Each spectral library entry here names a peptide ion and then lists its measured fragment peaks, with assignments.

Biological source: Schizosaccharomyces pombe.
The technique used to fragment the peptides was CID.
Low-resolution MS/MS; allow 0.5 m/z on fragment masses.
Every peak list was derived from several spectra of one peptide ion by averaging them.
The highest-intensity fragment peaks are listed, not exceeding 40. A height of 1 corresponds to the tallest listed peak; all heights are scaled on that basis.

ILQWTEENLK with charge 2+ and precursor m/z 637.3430
mass: 227.00, i: 0.080, label: b2; mass: 355.10, i: 0.165, label: b3; mass: 374.30, i: 0.071, label: y3; mass: 503.30, i: 0.112, label: y4;
mass: 506.70, i: 0.141; mass: 507.30, i: 0.073; mass: 510.00, i: 0.045; mass: 513.20, i: 0.043, label: a4;
mass: 515.40, i: 0.858, label: y8-H2O^2+; mass: 524.40, i: 0.653, label: y8^2+; mass: 541.20, i: 0.118, label: b4; mass: 572.70, i: 0.052;
mass: 580.60, i: 0.067, label: y9^2+; mass: 601.30, i: 0.047; mass: 606.60, i: 0.045; mass: 610.90, i: 0.082;
mass: 614.20, i: 0.144, label: y5-H2O or a5; mass: 615.40, i: 0.065; mass: 616.10, i: 0.063; mass: 618.60, i: 0.070;
mass: 619.40, i: 0.165; mass: 624.20, i: 0.096, label: b5-H2O; mass: 627.80, i: 0.248; mass: 628.50, i: 0.323, label: prec-H2O^2+;
mass: 733.30, i: 0.442, label: y6; mass: 734.30, i: 0.071, label: y6 isotope; mass: 753.50, i: 0.043; mass: 771.60, i: 0.047;
mass: 883.40, i: 0.046, label: b7-NH3; mass: 900.20, i: 0.059, label: b7; mass: 901.30, i: 0.097, label: y7-H2O; mass: 902.50, i: 0.050;
mass: 919.30, i: 1.000, label: y7; mass: 920.40, i: 0.199, label: y7 isotope; mass: 1029.50, i: 0.050, label: y8-H2O; mass: 1030.30, i: 0.097, label: y8-NH3;
mass: 1047.40, i: 0.443, label: y8; mass: 1048.40, i: 0.137, label: y8 isotope; mass: 1127.20, i: 0.089; mass: 1128.50, i: 0.043
Probability: 0.99

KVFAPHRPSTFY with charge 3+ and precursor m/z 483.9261
mass: 165.10, i: 0.060; mass: 182.10, i: 0.169, label: y1; mass: 408.70, i: 0.055; mass: 410.50, i: 0.052;
mass: 414.50, i: 0.081; mass: 418.80, i: 0.104, label: b7^2+; mass: 423.90, i: 0.048; mass: 450.00, i: 0.046;
mass: 452.50, i: 0.062; mass: 462.10, i: 0.048; mass: 463.30, i: 0.063; mass: 465.30, i: 0.051;
mass: 466.30, i: 0.122; mass: 467.40, i: 0.055; mass: 468.40, i: 0.070; mass: 469.10, i: 0.060;
mass: 472.30, i: 0.163; mass: 472.90, i: 0.055; mass: 474.50, i: 0.230; mass: 475.00, i: 0.251;
mass: 477.70, i: 0.054; mass: 478.00, i: 0.077; mass: 503.00, i: 0.084, label: y8^2+; mass: 543.70, i: 0.058;
mass: 544.10, i: 0.051; mass: 552.30, i: 0.083, label: b10-H2O^2+; mass: 552.90, i: 0.135; mass: 561.50, i: 0.187, label: b10^2+;
mass: 612.10, i: 0.280, label: y10^2+; mass: 613.00, i: 0.102; mass: 614.20, i: 0.073; mass: 617.50, i: 0.105;
mass: 617.90, i: 0.065; mass: 620.90, i: 0.085; mass: 626.30, i: 0.368, label: b11-H2O^2+ or b11-NH3^2+; mass: 627.00, i: 0.117;
mass: 635.10, i: 1.000, label: b11^2+; mass: 635.90, i: 0.097; mass: 661.60, i: 0.362, label: y11^2+; mass: 662.40, i: 0.062
Probability: 0.99

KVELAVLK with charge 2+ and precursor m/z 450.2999
mass: 129.10, i: 0.035, label: y1-H2O; mass: 147.10, i: 0.020, label: y1; mass: 183.20, i: 0.029; mass: 211.20, i: 0.018;
mass: 260.20, i: 0.022, label: y2; mass: 359.20, i: 0.012, label: y3; mass: 430.30, i: 0.017; mass: 441.90, i: 1.000;
mass: 524.30, i: 0.015, label: b5-NH3; mass: 526.40, i: 0.011, label: y5-NH3; mass: 543.40, i: 0.052, label: y5; mass: 544.50, i: 0.011, label: y5 isotope;
mass: 623.50, i: 0.027, label: b6-NH3; mass: 640.50, i: 0.045, label: b6; mass: 641.50, i: 0.012, label: b6 isotope; mass: 654.50, i: 0.022, label: y6-H2O;
mass: 672.40, i: 0.269, label: y6; mass: 673.40, i: 0.072, label: y6 isotope; mass: 736.50, i: 0.013, label: b7-NH3; mass: 753.50, i: 0.085, label: b7;
mass: 754.50, i: 0.026; mass: 771.50, i: 0.388, label: y7; mass: 772.50, i: 0.142, label: y7 isotope
Probability: 0.99